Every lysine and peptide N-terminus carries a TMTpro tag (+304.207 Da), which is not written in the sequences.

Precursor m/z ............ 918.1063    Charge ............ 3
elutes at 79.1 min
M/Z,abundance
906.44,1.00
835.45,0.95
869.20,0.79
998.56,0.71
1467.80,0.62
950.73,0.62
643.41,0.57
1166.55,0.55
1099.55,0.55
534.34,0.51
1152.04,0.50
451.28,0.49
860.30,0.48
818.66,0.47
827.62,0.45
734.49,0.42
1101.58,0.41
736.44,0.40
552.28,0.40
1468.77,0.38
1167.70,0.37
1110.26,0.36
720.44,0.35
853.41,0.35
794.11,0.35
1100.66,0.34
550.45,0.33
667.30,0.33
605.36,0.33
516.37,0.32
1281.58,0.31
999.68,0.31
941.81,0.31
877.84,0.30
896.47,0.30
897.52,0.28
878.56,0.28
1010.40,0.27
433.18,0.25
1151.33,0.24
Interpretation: QYANDNGVDGEWTYDD[-18.0106]ATK
Chance of being right: 0.40
Close rivals: QYANDNGVDGEWTYDDAT[-18.0106]K, probability 0.40; QYANDNGVDGEWTYD[-18.0106]DATK, probability 0.05
These differ only in where the modification sits.
From protein: Immunoglobulin G-binding protein G (spg, P06654) | Protein's organism: Streptococcus sp. | Neutral mass: 2751.297 Da
Marked peaks (first sequence): 451.28 y1+; 552.28 y2+; 720.44 y4+; 835.45 y5+; 998.56 y6+; 1099.55 y7+; 550.45 y7++; 643.41 y8++; 736.44 y10++; 794.11 y11++; 433.18 b1+; 667.30 b3+; 896.47 b5+; 1010.40 b6+; 1166.55 b8+; 1281.58 b9+; 1467.80 b11+; 734.49 b11++; 827.62 b12++; 877.84 b13++; 1151.33 b18++ or y18-H2O++; 999.68 y6+ isotope; 1100.66 y7+ isotope; 1167.70 b8+ isotope; 1468.77 b11+ isotope

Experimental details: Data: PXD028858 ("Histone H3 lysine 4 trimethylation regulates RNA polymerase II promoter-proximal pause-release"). Sample species: Mus musculus. Recorded for this sample: strain: E14 embryonic stem cells, DPY30-mAID; material: cells; extract: immunoprecipitate; mixed conditions: vehicle (DMSO) 0 h and auxin 8 h; anti-RNA polymerase II and IgG control pull-downs. The proteins had been digested by trypsin. Note that the data were acquired on Orbitrap Fusion Lumos with CID fragmentation. The fragment scans are low resolution (about ±0.5 m/z).